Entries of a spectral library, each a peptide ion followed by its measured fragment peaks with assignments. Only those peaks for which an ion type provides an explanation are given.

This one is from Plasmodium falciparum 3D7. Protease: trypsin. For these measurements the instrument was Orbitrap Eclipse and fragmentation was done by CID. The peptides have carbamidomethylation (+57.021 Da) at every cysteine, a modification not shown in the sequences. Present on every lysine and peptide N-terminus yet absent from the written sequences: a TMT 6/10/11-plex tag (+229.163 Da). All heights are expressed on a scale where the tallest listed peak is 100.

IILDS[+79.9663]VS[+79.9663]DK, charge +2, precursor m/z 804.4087
684.450=100 b4+,
376.276=59 y1+,
826.393=42 y5-H3PO4+,
852.541=39 b6-H3PO4+,
1134.567=39 b8-H3PO4+,
456.339=31 b2+,
924.369=26 y5+,
1232.544=24 b8+,
659.393=24 y4-H3PO4+,
569.423=23 b3+,
491.303=20 y2+,
343.254=19 b1+,
560.325=19 y3-H3PO4+,
658.302=18 y3+,
1167.589=17 y8-H3PO4+,
1019.540=16 b7-H3PO4+,
1054.503=14 y7-H3PO4+,
1152.481=12 y7+,
795.404=12 p-H2O++,
1265.567=11 y8+
Confidence: 99%

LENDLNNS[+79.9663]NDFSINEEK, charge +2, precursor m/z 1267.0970
1095.590=100 y7+,
701.367=79 b4+,
1340.630=50 b10-H3PO4+,
1734.852=43 y13-H3PO4+,
748.405=31 y4+,
948.520=30 y6+,
1438.608=28 b10+,
928.495=28 b6+,
1042.538=27 b7+,
1324.657=27 y9+,
1832.835=27 y13+,
1111.560=27 b8-H3PO4+,
1393.682=24 y10-H3PO4+,
1507.724=22 y11-H3PO4+,
814.451=19 b5+,
1621.769=15 y12-H3PO4+,
1487.698=12 b11-H3PO4+,
1077.578=12 y7-H2O+,
505.318=11 y2+,
861.489=11 y5+,
472.297=10 b2+,
376.276=10 y1+,
1687.814=9 b13-H3PO4+,
1930.898=9 b15-H3PO4+,
1767.783=9 b13-H2O+,
1585.676=8 b11+,
586.340=8 b3+,
1963.923=8 y15-H3PO4+,
1491.667=7 y10+,
1225.603=7 b9-H3PO4+,
634.361=7 y3+,
1719.745=6 y12+,
1605.714=6 y11+,
1574.733=6 b12-H3PO4+,
930.510=5 y6-H2O+,
1307.633=5 y9-NH3+,
1421.583=5 b10-NH3+,
1078.568=5 y7-NH3+,
1815.810=5 y13-NH3+,
1801.860=5 b14-H3PO4+,
1849.880=4 y14-H3PO4+,
1785.793=4 b13+,
1654.693=4 b12-H2O+,
1025.515=3 b7-NH3+,
684.341=3 b4-NH3+,
616.351=3 y3-H2O+,
1899.830=3 b14+,
683.357=3 b4-H2O+
Confidence: 99%